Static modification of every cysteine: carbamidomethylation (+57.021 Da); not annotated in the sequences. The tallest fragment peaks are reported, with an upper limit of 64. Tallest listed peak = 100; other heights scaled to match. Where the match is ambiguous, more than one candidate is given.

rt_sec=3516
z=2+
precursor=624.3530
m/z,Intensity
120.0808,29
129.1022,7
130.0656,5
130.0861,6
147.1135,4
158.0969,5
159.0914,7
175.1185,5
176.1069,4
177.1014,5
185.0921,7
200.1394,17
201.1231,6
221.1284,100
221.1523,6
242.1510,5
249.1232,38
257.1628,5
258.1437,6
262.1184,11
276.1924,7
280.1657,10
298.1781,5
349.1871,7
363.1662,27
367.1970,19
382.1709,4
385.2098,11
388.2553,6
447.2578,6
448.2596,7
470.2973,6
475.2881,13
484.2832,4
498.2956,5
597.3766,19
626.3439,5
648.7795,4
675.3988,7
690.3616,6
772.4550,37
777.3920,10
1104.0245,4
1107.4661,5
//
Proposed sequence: TFNLPSLSLQK [very high]
Formula: C57H94N14O17; Precursor mass error: -0.6 ppm; Intensity explained: 67%; Bond coverage: 7 of 10; Measured neutral mass: 1246.691 Da; Cleavage: one end was not made by the enzyme; Stretches of unproven order: T1-F2, S6-L7, L9-Q10
Peak assignments: 147.1135 (y1) | 388.2553 (y3) | 475.2881 (y4) | 675.3988 (y6) | 772.4550 (y7) | 249.1232 (b2) | 363.1662 (b3) | 129.1022 (y1-H2O) | 130.0861 (y1-NH3) | 257.1628 (y2-H2O) | 258.1437 (y2-NH3) | 221.1284 (a2) | 185.0921 (PS internal) | 201.1231 (SL internal) | 242.1510 (LQ internal) | 262.1184 (FN internal) | 280.1657 (LPS-H2O internal) | 298.1781 (LPS internal) | 385.2098 (PSLS internal) | 498.2956 (PSLSL internal) | 120.0808 (imm. F)

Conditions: The protein sample was treated with trypsin for digestion. MS instrument: Q Exactive HF.